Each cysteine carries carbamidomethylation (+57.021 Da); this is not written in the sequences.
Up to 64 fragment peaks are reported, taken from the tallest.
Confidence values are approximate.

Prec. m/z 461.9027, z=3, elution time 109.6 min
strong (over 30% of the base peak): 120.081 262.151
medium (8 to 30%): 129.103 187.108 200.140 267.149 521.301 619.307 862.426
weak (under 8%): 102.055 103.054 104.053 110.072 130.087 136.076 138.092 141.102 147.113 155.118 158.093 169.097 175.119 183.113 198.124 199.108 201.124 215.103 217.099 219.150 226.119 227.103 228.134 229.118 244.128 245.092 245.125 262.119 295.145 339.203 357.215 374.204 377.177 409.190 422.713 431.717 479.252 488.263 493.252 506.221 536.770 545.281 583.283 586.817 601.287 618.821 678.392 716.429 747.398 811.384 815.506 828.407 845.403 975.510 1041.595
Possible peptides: {"FFNLN[Deamidated]KLEDSR": 0.99}
Mods: deamidation on N5
Mass error: +2.3 ppm
Backbone bonds with an ion: 10 of 10
Protein's organism: Homo sapiens
Fragment annotation: 102.055 E immonium; 120.081 F immonium; 158.093 y1-NH3; 175.119 y1; 200.140 internal-NL-CO; 201.124 internal-LN[Deamidated]-CO; 228.134 internal-NL; 229.118 internal-LN[Deamidated]; 244.128 internal-N[Deamidated]K; 245.125 y2-NH3; 262.119 internal-FN; 262.151 y2; 267.149 a2; 295.145 b2; 357.215 internal-LN[Deamidated]K; 374.204 y6 2+; 377.177 y3; 409.190 b3; 422.713 y7-H2O 2+; 431.717 y7 2+; 479.252 y8-H2O 2+; 488.263 y8 2+; 506.221 y4; 536.770 y9-NH3 2+; 545.281 y9 2+; 618.821 y10 2+; 619.307 y5; 747.398 y6; 845.403 y7-NH3; 862.426 y7; 975.510 y8

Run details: The sample originates from Homo sapiens. Recorded for this sample: method: Q Exactive, LC-MS/MS. Digestion enzyme: trypsin. Fragmentation | HCD.